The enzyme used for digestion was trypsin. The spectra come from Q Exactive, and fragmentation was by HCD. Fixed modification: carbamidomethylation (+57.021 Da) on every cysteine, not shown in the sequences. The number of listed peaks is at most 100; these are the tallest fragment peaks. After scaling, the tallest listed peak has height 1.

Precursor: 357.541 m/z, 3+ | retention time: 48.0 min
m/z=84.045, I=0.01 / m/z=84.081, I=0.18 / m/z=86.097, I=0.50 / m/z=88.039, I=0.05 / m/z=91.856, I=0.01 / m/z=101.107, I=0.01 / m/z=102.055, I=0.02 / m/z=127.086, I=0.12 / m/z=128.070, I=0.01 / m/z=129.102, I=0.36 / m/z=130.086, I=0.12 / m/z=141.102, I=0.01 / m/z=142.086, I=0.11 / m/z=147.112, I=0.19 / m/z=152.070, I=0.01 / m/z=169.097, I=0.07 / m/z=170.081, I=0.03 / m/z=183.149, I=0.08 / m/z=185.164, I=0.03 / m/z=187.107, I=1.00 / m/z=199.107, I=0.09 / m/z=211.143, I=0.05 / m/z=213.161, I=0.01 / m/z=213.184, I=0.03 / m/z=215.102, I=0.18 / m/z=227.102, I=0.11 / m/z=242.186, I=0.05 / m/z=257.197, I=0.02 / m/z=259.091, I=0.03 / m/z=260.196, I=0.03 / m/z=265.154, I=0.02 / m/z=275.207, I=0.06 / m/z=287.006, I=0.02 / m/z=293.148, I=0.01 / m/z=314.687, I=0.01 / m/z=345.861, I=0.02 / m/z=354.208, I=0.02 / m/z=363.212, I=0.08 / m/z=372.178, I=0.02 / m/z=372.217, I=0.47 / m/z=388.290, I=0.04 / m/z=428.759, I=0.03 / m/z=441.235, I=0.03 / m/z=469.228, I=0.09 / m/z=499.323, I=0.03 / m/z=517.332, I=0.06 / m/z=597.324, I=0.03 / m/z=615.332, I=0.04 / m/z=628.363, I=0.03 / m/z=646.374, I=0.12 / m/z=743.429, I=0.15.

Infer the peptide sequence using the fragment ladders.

A neutral mass of 1069.601 Da follows from the precursor at m/z 357.541 with charge 3+.

y ladder from the C-terminus, baseline water + proton = 19.018:
y1 147.112: +128.094 = K
y2 275.207: +128.095 = K
y3 388.290: +113.083 = L/I
y4 517.332: +129.042 = E
y5 646.374: +129.042 = E
y6 743.429: +97.055 = P
From the last y ion to the whole peptide (MH+): 327.18 = a gap, not read here

That gives (327.18 Da)PEELKK; these steps do not settle the rest. I and L are not distinguished.

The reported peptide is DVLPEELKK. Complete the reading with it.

DVL weighs 327.179, for the gap of 327.18.
Calculated mass 1069.602 Da; observed 1069.601 Da.

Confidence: 0.99
Ion assignments:
147.112 → y1
275.207 → y2
388.290 → y3
517.332 → y4
646.374 → y5
743.429 → y6
372.217 → y6^2
428.759 → y7^2
215.102 → b2
129.102 → y1-H2O
130.086 → y1-NH3
257.197 → y2-H2O
499.323 → y4-H2O
628.363 → y5-H2O
314.687 → y5-H2O^2
363.212 → y6-H2O^2
88.039 → a1
187.107 → a2
183.149 → int(LP-CO)
185.164 → int(VL-CO)
199.107 → int(PE-CO)
211.143 → int(LP)
213.161 → int(VL)
227.102 → int(PE)
242.186 → int(LK)
259.091 → int(EE)
372.178 → int(EEL)
469.228 → int(LPEE)
597.324 → int(PEELK)
84.045 → immonium E-H2O
84.081 → immonium K-NH3
86.097 → immonium L/I
101.107 → immonium K
102.055 → immonium E